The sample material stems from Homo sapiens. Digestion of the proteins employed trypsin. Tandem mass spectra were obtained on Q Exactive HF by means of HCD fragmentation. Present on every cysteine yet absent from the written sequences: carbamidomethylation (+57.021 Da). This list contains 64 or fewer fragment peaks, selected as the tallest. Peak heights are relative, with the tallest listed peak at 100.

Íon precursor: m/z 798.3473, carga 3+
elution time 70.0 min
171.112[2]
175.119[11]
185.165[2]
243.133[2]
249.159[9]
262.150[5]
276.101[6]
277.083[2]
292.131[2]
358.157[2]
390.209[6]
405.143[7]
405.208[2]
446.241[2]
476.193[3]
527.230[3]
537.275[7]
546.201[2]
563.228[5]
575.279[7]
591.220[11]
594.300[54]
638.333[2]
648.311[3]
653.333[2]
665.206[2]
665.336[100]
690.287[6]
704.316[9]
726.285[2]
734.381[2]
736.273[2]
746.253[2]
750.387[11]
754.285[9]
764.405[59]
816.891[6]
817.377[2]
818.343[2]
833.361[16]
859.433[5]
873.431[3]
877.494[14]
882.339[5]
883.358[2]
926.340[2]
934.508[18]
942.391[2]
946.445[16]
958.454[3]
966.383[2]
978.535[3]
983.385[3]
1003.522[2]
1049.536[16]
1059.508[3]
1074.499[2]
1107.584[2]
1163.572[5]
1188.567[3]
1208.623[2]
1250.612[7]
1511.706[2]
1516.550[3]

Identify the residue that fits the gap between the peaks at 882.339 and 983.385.
The observed gap, 101.046, agrees with the residue mass of threonine (T), 101.048.

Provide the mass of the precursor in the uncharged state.
2392.020 Da = 3 × (m/z − 1.00728).

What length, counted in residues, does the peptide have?
Number of residues: 21.

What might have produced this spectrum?
AGM[Oxidation]EWYQTCSNN[Deamidated]GLVAGFQSR
Assignment confidence: near certain, 99%

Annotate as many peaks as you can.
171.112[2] int GL
175.119[11] y1
185.165[2] ?
243.133[2] ?
249.159[9] ?
262.150[5] y2
276.101[6] b3
277.083[2] int M[Oxidation]E
292.131[2] int YQ
358.157[2] ?
390.209[6] y3
405.143[7] b4
405.208[2] ?
446.241[2] ?
476.193[3] ?
527.230[3] ?
537.275[7] y4
546.201[2] ?
563.228[5] a5
575.279[7] ?
591.220[11] b5
594.300[54] y5
638.333[2] ?
648.311[3] y6-NH3
653.333[2] ?
665.206[2] ?
665.336[100] y6
690.287[6] b6-CH4SO
704.316[9] ?
726.285[2] a6
734.381[2] ?
736.273[2] b6-H2O
746.253[2] ?
750.387[11] ?
754.285[9] b6
764.405[59] y7
816.891[6] ?
817.377[2] ?
818.343[2] b7-CH4SO
833.361[16] ?
859.433[5] ?
873.431[3] ?
877.494[14] y8
882.339[5] b7
883.358[2] ?
926.340[2] ?
934.508[18] y9
942.391[2] ?
946.445[16] ?
958.454[3] ?
966.383[2] ?
978.535[3] ?
983.385[3] b8
1003.522[2] ?
1049.536[16] y10
1059.508[3] ?
1074.499[2] ?
1107.584[2] ?
1163.572[5] y11
1188.567[3] ?
1208.623[2] ?
1250.612[7] y12
1511.706[2] y14
1516.550[3] b13

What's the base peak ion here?
m/z 665.336 is labelled y6, which refers to the last 6 residues (AGFQSR), charge 1+.

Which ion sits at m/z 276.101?
The ion b3 accounts for m/z 276.101: the first 3 residues (AGM), charge 1+.

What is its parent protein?
Dermatopontin (DPT, Q07507), residues 98 to 118.

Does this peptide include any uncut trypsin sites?
Missed sites: 0.